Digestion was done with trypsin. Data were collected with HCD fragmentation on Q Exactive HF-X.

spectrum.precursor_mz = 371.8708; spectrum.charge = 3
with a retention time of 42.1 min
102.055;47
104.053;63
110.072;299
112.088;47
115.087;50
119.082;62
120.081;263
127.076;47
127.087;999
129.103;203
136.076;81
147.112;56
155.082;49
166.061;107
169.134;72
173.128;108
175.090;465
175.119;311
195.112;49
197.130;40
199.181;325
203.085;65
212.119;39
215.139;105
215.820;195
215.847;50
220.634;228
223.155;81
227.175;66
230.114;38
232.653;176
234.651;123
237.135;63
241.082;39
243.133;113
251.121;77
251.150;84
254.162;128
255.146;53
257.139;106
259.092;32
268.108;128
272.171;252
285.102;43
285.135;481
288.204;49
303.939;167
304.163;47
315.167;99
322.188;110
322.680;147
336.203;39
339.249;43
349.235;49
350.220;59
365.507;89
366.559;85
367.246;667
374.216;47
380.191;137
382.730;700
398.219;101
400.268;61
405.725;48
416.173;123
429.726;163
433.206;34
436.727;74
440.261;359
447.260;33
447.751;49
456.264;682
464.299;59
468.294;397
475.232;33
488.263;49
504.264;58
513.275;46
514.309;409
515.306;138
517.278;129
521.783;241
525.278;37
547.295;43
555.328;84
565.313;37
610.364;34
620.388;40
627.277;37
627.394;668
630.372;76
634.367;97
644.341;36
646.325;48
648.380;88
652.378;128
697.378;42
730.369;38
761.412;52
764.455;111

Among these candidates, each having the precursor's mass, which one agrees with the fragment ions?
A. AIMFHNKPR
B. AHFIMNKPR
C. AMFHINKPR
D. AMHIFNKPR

Which one? C, AMFHINKPR.

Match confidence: 0.99
Ion assignments:
y(1)	175.119
y(2)	272.171
y(3)	400.268
y(4)	514.309
y(5)	627.394
y(6)	764.455
y(6)^2	382.730
y(7)^2	456.264
y(8)^2	521.783
b(2)	203.085
y(2)-H2O	254.162
y(2)-NH3	255.146
y(5)-NH3	610.364
y(6)-NH3^2	374.216
y(7)-NH3^2	447.751
y(8)-NH3^2	513.275
a(2)	175.090
internal-FHI	398.219
internal-MFH	416.173
imm. M	104.053
imm. H	110.072
imm. R-NH3	112.088
imm. F	120.081